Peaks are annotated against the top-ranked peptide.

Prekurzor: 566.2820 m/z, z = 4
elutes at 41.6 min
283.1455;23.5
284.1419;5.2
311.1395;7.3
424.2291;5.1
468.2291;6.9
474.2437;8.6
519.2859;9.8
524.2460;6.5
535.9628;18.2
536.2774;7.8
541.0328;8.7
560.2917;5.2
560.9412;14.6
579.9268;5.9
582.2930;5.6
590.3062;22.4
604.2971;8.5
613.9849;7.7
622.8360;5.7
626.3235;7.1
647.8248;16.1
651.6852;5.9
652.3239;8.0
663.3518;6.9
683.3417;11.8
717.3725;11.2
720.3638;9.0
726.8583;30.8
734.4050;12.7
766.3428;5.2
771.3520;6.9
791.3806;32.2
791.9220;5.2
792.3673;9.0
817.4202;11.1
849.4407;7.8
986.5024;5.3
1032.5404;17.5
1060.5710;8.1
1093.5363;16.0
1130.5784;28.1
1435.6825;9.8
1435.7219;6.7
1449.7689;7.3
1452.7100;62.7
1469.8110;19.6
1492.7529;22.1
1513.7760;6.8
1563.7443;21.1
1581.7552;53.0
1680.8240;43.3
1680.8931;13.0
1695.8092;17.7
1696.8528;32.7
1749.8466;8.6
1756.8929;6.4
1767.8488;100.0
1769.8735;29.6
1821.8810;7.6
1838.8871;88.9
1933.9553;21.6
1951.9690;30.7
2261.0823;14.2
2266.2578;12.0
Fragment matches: y4 = 519.29, y9 = 1032.54, y10(2+) = 590.31, y11(2+) = 647.82, y12(2+) = 683.34, y13 = 1452.71, y13(2+) = 726.86, y14 = 1581.76, y14(2+) = 791.38, y15 = 1680.82, y15(3+) = 560.94, y16 = 1767.85, y17 = 1838.89, y18 = 1951.97, b2 = 311.14, b3 = 424.23, b5 = 582.29, y13-NH3 = 1435.68, y14-H2O = 1563.74, y16-H2O = 1749.85, y17-NH3 = 1821.88, y18-H2O = 1933.96, b6-H2O = 663.35, a2 = 283.15
Best hit: FYLASVESADFKNAAEESRK, probability 99%
Modifications: none
Formula: C100H152N26O34
Monoisotopic mass: 2261.0964 Da
Precursor mass error: +1.1 ppm
Matched intensity: 60%
Bond coverage: 11 of 19
Residues whose order the peaks leave open: F1-Y2, K12-E16, E17-K20

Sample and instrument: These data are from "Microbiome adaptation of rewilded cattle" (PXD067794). Species: Bos taurus. The proteins were cleaved with trypsin. Instrument for these spectra: timsTOF Pro.